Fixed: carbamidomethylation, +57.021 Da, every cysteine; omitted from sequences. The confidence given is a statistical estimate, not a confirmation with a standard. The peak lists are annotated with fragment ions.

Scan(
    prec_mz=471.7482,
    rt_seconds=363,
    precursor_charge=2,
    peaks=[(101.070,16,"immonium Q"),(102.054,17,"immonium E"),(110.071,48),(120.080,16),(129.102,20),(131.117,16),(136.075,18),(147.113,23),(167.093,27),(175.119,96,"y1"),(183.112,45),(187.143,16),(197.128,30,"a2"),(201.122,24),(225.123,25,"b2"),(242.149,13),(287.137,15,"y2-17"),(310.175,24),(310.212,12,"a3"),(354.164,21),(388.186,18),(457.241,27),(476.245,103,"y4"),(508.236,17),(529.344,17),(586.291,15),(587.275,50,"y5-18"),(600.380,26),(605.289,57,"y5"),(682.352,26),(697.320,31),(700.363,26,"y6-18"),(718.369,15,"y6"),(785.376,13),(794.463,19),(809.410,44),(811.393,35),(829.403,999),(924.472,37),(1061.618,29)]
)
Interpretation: (-17.03)-QLLETAER, 99%
PTMs: cyclisation to pyroglutamate on the N-terminus
Theoretical neutral mass: 941.4818 Da
Precursor mass error: +0.0 ppm
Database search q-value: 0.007

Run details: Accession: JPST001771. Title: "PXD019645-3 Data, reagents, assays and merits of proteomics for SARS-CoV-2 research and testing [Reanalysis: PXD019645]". Sample details: material: cells. Proteins were cut into peptides with trypsin. The instrument used was Orbitrap Fusion Lumos.